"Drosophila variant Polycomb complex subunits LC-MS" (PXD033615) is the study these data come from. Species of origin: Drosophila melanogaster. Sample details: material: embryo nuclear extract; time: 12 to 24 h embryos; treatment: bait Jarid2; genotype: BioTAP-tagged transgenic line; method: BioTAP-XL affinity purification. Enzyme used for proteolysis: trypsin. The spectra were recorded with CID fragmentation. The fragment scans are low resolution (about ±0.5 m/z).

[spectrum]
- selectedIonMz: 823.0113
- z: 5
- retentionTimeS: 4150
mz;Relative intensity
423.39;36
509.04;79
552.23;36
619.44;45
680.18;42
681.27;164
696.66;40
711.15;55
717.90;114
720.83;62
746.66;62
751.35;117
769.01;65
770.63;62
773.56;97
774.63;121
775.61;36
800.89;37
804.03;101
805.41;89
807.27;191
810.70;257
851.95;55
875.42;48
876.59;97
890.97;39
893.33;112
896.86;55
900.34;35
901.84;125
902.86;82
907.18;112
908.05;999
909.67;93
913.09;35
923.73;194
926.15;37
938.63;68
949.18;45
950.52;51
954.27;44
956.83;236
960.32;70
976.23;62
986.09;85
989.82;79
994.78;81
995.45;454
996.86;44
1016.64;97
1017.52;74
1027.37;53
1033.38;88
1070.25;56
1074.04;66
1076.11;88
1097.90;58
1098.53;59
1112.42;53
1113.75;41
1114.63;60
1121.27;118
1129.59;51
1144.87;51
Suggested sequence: WIVQM[+15.9949]VNELDM[+15.9949]PFDTIHLIGQNVGAHVAGAAAQEFTR, probability 0.90
Elemental formula: C182H280N50O55S2
Monoisotopic mass: 4110.0092 Da
Precursor mass error: +2.7 ppm
Cleavages seen: 10 of 36
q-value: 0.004
Taxon: Drosophila melanogaster
Order taken from the database: W1-V6, N7-E8, M11-L18, I19-A28, A32-Q33, F35-R37
Fragment assignments: y3 (423.39) | y4 (552.23) | y6 (751.35) | b6 (773.56) | y7-NH3 (805.41) | y8 (893.33) | y19 2+ (949.18) | y9 (950.52) | y27 3+ (956.83) | b8 (1016.64) | b8 13C (1017.52) | b31 3+ (1121.27) | b9 (1129.59)